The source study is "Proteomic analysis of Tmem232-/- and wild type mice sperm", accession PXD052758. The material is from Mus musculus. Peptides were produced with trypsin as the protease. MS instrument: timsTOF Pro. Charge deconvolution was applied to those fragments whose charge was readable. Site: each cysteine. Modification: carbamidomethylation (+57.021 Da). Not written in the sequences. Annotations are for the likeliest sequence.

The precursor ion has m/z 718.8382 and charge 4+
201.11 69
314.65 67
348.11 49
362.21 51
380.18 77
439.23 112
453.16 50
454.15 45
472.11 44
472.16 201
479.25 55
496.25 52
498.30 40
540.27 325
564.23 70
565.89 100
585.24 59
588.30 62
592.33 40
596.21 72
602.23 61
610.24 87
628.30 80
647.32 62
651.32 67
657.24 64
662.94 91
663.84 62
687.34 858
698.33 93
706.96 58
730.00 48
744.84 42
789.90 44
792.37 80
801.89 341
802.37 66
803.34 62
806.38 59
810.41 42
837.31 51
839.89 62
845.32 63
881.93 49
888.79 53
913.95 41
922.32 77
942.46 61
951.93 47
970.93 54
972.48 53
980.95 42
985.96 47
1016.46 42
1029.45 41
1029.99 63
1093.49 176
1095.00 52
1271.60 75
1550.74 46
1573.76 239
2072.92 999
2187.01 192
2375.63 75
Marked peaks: 2072.92 -> b19 | 687.34 -> y5 | 540.27 -> y4 | 1093.49 -> b20^2 | 439.23 -> y3 | 792.37 -> b14-H2O^2 | 1271.60 -> y11 | 970.93 -> b18-NH3^2 | 972.48 -> y8 | 744.84 -> b13^2
Peptide candidates: {"YCAGWADKIHGQTIPSDGDIFTYTR": "90%"}
Precursor mass error: -1.7 ppm | Explained intensity: 41% | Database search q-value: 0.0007 | Species: Mus musculus | Stretches of unproven order: Y1-T13, P15-D17, G18-D19, Y23-R25